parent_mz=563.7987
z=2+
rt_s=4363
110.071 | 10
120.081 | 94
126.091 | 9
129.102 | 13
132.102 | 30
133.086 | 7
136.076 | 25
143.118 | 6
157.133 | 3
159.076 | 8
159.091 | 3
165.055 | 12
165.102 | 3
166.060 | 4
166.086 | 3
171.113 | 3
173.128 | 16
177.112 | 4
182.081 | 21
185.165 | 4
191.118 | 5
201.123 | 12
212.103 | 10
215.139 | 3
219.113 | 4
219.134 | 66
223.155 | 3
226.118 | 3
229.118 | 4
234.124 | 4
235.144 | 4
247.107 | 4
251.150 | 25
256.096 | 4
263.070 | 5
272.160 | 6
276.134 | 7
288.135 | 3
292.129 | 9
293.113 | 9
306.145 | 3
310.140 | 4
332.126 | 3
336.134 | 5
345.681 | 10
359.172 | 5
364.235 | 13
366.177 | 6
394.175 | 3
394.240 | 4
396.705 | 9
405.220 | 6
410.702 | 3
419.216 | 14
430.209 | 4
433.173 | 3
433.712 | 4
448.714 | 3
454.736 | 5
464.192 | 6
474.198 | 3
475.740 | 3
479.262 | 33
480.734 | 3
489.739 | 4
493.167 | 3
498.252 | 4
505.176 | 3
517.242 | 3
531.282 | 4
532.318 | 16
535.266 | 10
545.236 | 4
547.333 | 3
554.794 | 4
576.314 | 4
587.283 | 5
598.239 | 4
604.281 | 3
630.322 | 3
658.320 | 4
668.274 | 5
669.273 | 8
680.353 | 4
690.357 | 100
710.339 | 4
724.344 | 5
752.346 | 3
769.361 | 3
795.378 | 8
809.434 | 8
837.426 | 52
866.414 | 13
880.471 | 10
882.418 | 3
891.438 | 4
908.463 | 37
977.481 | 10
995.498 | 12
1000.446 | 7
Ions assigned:
imm. H	110.071
imm. F	120.081
y1	132.102
int(AS)	159.076
int(FA-28)	191.118
y2-18	201.123
int(PN)	212.103
int(FA)	219.113
y2	219.134
a2	223.155
int(ID)	229.118
b2	251.150
y3-18	272.160
int(FAS-18)	288.135
int(FAS)	306.145
b6(2+)	345.681
int(PNF)	359.172
b3	364.235
int(HID)	366.177
b7-17(2+)	410.702
b7(2+)	419.216
int(PNFA)	430.209
b8(2+)	454.736
int(DPNF)	474.198
b4	479.262
b9-17(2+)	489.739
b9(2+)	498.252
int(PNFAS)	517.242
parent-18(2+)	554.794
b5	576.314
y6-18	630.322
b6	690.357
a7	809.434
b7	837.426
a8	880.471
b8-17	891.438
b8	908.463
b9-18	977.481
b9	995.498
Hits:
  LHIDPNFASL (high, 99%)
Formula: C52H79N13O15; Precursor mass error: +0.9 ppm; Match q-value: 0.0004; From protein: Peroxisomal multifunctional enzyme type 2 (HSD17B4, P51659); Position in protein: 514-523; Protein's organism: Homo sapiens; Precursor neutral mass: 1125.583 Da; Residues whose order the peaks leave open: L1-H2

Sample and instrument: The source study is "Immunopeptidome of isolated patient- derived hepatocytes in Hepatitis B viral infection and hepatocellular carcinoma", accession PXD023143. Taxonomy: Homo sapiens. Measurement was carried out with no protease digestion. Instrument: Orbitrap Fusion Lumos; fragmentation: HCD.